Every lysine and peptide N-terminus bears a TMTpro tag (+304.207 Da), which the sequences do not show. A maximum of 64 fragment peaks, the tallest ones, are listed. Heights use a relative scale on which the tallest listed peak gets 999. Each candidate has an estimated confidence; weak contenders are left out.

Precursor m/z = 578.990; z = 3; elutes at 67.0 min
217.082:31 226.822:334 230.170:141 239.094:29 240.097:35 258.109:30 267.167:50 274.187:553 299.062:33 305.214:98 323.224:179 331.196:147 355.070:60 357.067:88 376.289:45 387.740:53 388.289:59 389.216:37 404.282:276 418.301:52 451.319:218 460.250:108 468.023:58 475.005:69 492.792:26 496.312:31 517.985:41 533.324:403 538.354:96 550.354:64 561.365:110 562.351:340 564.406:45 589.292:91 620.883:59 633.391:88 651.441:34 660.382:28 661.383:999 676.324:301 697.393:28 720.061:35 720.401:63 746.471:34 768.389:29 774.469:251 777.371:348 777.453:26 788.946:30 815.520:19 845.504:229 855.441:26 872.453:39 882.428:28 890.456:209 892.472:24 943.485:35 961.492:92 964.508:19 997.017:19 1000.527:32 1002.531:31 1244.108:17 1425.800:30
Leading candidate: VEQLALTSEADVR
Estimated confidence: 60%
Alternative assignments: VEQIALTSEADVR [35%]
Mass alone cannot separate the I and L versions.
Identified fragments (first sequence):
ion	m/z
b3	661.383
y2	274.187
b2	533.324
y7	777.371
y6	676.324
b1	404.282
b4	774.469
b5	845.504
y8	890.456
y4	460.250
tag ion	305.214
y9	961.492
y5	589.292
a3	633.391
a1	376.289
y8-H2O	872.453
y3	389.216
int(EQ-H2O)	240.097
y9-H2O	943.485
a4	746.471
int(SE)	217.082
int(EQ)	258.109

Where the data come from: Enzymatic digestion was performed using trypsin. MS instrument: Orbitrap Fusion Lumos.